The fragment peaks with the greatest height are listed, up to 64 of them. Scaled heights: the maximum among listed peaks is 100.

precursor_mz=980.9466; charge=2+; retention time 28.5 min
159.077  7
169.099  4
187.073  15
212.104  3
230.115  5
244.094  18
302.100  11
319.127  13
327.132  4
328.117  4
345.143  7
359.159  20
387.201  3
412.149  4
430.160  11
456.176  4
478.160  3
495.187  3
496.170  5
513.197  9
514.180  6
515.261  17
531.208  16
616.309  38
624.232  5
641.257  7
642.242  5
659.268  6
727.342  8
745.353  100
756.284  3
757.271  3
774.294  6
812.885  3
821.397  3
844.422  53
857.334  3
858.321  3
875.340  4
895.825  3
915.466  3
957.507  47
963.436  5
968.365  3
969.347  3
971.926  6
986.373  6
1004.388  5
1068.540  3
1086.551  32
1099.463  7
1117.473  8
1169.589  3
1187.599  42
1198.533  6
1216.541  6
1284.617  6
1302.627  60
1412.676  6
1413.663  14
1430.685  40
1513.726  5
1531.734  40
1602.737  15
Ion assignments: 359.159 (y4), 515.261 (y5), 616.309 (y6), 745.353 (y7), 844.422 (y8), 957.507 (y9), 1086.551 (y10), 1187.599 (y11), 1302.627 (y12), 1430.685 (y13), 1531.734 (y14), 187.073 (b2), 302.100 (b3), 430.160 (b4), 531.208 (b5), 659.268 (b6), 774.294 (b7), 875.340 (b8), 1004.388 (b9), 1117.473 (b10), 1216.541 (b11), 1602.737 (b14), 244.094 (y3-H2O), 727.342 (y7-H2O), 1068.540 (y10-H2O), 1169.589 (y11-H2O), 1284.617 (y12-H2O), 1412.676 (y13-H2O), 1413.663 (y13-NH3), 1513.726 (y14-H2O), 821.397 (y15-H2O(2+)), 412.149 (b4-H2O), 513.197 (b5-H2O), 514.180 (b5-NH3), 641.257 (b6-H2O), 642.242 (b6-NH3), 756.284 (b7-H2O), 757.271 (b7-NH3), 857.334 (b8-H2O), 858.321 (b8-NH3), 986.373 (b9-H2O), 1099.463 (b10-H2O), 1198.533 (b11-H2O), 159.077 (a2), 169.099 (internal PA), 212.104 (internal QT-H2O), 230.115 (internal QT), 327.132 (internal DQT-H2O), 345.143 (internal DQT), 387.201 (internal ETR)
Top candidate: GEDQTQDTELVETRPAGD (prob. 0.99)
Mods: none; Molecular formula: C78H125N23O36; Calculated monoisotopic mass: 1959.8658 Da; Precursor mass error: +6.6 ppm; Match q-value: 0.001; Measured neutral mass: 1959.879 Da; Stretches of unproven order: G1-E2, P15-D18

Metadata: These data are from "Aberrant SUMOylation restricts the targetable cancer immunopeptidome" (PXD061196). The material is from Homo sapiens. Experimental condition: strain: Karpas-1106P; material: cells (cell line); health: primary mediastinal large B-cell lymphoma; extract: HLA class-I bound peptides (W6/32 immunopurification). Enzyme field: none; sample not digested. How were the spectra acquired? On Q Exactive, using HCD.